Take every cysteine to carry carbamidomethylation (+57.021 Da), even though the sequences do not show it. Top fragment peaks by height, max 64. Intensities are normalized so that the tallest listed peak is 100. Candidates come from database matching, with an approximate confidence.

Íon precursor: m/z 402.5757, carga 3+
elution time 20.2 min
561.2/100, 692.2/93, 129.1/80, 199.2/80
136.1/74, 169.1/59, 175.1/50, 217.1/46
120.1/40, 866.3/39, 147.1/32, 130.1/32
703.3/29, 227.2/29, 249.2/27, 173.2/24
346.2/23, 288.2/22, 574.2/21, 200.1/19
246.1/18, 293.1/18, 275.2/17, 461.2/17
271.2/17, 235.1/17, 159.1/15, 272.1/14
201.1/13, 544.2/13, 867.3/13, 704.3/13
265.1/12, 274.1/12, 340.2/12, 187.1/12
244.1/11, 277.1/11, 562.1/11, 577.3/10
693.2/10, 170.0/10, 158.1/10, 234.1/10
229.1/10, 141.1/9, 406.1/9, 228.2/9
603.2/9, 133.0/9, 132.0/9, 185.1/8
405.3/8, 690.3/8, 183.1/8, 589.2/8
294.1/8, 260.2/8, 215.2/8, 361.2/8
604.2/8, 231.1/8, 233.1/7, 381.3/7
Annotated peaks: 147.1 y1; 275.2 y2; 346.2 y3; 461.2 y4; 231.1 y4²⁺; 574.2 y5; 703.3 y6; 866.3 y7; 227.2 b2; 340.2 b3; 129.1 y1-H2O; 199.2 a2; 136.1 Y immonium; 704.3 y6 M+1; 867.3 y7 M+1
Leading candidate: LLIYELDAKK
Estimated probability: 99%
Intensity explained: 35%; Backbone bonds with an ion: 8 of 9; Stretches of unproven order: none

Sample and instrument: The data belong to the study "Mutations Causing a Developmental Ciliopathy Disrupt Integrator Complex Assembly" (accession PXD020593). Species in the dataset: Drosophila melanogaster and Homo sapiens. Recorded for this sample: strain: S2. Enzyme used for proteolysis: trypsin. The measurements were made on Orbitrap Fusion. Low-resolution MS/MS; allow 0.5 m/z on fragment masses.